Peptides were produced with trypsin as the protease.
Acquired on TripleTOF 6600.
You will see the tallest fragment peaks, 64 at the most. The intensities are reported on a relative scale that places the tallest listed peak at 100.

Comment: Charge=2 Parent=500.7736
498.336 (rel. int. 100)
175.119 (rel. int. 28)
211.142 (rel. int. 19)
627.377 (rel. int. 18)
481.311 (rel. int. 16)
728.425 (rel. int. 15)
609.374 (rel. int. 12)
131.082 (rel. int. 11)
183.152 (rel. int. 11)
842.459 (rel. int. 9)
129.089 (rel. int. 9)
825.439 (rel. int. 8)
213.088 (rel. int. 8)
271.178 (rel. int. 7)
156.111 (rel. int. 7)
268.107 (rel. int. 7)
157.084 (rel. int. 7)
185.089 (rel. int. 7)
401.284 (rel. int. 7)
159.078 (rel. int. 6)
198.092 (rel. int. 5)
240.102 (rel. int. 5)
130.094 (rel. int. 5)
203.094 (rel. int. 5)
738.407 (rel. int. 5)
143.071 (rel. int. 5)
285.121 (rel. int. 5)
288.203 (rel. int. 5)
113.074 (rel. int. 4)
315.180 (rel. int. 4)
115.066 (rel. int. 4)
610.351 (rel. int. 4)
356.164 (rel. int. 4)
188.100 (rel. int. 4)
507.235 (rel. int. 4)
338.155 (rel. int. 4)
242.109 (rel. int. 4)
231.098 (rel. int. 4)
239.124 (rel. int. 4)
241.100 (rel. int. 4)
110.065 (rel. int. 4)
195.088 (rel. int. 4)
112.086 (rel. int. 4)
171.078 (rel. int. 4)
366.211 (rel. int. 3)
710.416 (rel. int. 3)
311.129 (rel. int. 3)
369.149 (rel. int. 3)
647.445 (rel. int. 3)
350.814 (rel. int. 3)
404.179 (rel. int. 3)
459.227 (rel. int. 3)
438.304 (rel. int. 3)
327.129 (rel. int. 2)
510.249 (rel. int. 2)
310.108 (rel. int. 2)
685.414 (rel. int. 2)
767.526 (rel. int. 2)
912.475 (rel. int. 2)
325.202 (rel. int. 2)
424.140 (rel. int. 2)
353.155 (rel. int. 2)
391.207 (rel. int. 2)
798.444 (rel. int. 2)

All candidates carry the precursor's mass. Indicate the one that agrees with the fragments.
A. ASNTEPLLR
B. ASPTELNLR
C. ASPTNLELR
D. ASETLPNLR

A fits best. Count the b and y ions that match: 8 for A, 4 for B, 4 for C and 4 for D.

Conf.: firm
Labelled peaks:
  112.09 Imm-R-NH3
  131.08 a2
  159.08 b2
  175.12 y1
  211.14 internal PL
  231.10 internal TE
  271.18 y2-NH3
  288.20 y2
  401.28 y3
  481.31 y4-NH3
  498.34 y4
  609.37 y5-H2O
  610.35 y5-NH3
  627.38 y5
  710.42 y6-H2O
  728.43 y6
  825.44 y7-NH3
  842.46 y7
  912.48 y8-NH3